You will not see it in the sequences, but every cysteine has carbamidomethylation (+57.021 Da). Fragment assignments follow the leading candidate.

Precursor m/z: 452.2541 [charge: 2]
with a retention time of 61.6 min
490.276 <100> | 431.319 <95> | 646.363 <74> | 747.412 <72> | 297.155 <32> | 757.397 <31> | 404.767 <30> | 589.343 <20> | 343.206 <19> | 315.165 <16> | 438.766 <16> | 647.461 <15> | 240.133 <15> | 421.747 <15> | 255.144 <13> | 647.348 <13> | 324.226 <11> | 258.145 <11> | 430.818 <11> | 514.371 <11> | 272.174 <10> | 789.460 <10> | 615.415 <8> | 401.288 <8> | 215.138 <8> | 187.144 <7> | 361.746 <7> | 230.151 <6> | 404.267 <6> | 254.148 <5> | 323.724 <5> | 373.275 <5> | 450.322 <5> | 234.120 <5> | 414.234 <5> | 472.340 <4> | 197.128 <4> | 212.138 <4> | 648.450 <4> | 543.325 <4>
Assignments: 272.174 y2 +PR, 343.206 y3 +A, 490.276 y4 +F, 589.343 y5 +V, 646.363 y6 +G, 747.412 y7 +T, 258.145 b2 +[+43.0058]-LT, 315.165 b3 +G, 414.234 b4 +V, 255.144 y2-NH3, 240.133 b2-H2O, 297.155 b3-H2O, 230.151 a2
Top candidate: [+43.0058]-LTGVFAPR
Match confidence: 99%
Alternative assignments: -
Molecular formula: C41H66N12O11 | Calculated mass: 902.4974 Da | Order taken from the database: P7-R8

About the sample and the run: The biological source of the sample is Homo sapiens. BT-474 cell lysates digested; full proteome fractionated by hydrophilic strong anion exchange (24 fractions) and phosphopeptides enriched and fractionated (4 fractions); LC-MS/MS on a Q Exactive. Conditions of this sample: strain: BT-474; material: cultured breast cancer cells; extract: full proteome, hydrophilic strong anion exchange fractionation; fraction: 1. Peptides were produced with trypsin as the protease. Dissociation method: HCD.